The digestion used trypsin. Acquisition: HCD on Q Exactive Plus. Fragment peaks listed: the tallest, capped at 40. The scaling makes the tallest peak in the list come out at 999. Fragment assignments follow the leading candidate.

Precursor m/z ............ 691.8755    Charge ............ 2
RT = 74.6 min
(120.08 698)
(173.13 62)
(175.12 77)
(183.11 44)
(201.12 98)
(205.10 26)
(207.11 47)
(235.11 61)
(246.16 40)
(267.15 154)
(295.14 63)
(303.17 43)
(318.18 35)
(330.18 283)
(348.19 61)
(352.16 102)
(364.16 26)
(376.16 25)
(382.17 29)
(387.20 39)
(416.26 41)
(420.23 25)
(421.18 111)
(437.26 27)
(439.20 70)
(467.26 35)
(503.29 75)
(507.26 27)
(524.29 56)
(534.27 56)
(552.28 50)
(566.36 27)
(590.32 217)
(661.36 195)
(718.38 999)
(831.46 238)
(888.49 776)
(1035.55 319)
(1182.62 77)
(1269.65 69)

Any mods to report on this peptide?
No reportable modification.

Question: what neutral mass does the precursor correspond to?
The value is 1381.736 Da, the product of (m/z − 1.00728) and 2.

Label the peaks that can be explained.
y1+ = 175.12 | y2+ = 246.16 | y4+ = 416.26 | y5+ = 503.29 | y6+ = 590.32 | y7+ = 661.36 | y8+ = 718.38 | y9+ = 831.46 | y10+ = 888.49 | y11+ = 1035.55 | y12+ = 1182.62 | y13+ = 1269.65 | b2+ = 201.12 | b3+ = 348.19 | b5+ = 552.28 | b2-H2O+ = 183.11 | b3-H2O+ = 330.18 | b5-H2O+ = 534.27 | a2+ = 173.13 | a5+ = 524.29 | int FG = 205.10 | int SF-CO = 207.11 | int SF = 235.11 | int FF-CO = 267.15 | int FF = 295.14 | int FGL = 318.18 | int FFG = 352.16 | int SFF-H2O = 364.16 | int SFF = 382.17 | int SFFG = 439.20 | imm. F = 120.08

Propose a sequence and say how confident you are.
ISFFGLGASSAVAR (near certain)

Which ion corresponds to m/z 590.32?
m/z 590.32: y6+, the last 6 residues (SSAVAR), charge 1+.

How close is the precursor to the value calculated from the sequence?
The calculated value is m/z 691.8750, and the resulting error is +0.8 ppm.